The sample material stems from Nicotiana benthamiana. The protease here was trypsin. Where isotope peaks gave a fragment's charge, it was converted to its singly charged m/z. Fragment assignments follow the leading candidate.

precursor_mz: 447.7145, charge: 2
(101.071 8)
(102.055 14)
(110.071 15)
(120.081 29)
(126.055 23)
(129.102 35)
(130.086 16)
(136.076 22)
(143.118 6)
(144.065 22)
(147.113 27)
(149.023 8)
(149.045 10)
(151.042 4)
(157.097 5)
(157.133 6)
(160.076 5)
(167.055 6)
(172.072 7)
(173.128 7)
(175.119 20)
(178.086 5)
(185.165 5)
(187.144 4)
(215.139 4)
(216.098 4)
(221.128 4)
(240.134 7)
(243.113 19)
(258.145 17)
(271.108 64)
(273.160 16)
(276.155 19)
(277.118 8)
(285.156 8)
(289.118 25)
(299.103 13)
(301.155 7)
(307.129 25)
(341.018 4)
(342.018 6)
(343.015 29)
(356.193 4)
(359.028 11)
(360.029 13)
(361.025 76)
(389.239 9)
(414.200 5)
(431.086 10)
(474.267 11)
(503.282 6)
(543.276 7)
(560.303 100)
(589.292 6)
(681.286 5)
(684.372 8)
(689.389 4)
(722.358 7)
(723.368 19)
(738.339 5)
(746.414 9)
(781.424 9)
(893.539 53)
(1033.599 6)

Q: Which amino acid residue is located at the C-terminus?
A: Lysine, written K.

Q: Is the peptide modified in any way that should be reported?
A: Yes. Reportable: acetylation on the N-terminus.

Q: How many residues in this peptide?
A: 7 residues.

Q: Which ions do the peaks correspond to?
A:
147.113	y1+ +K
276.155	y2+ +E
389.239	y3+ +I
503.282	y4+ +N
560.303	y5+ +G
723.368	y6+ +Y
129.102	y1-H2O+
130.086	y1-NH3+
258.145	y2-H2O+
543.276	y5-NH3+
144.065	a1+
307.129	a2+
285.156	int GNI
414.200	int GNIE
102.055	E immonium
136.076	Y immonium

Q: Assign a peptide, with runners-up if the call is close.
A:
1. (ac)-EYGNIEK, 90%

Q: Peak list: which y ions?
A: y1, y2, y3, y4, y5 and y6.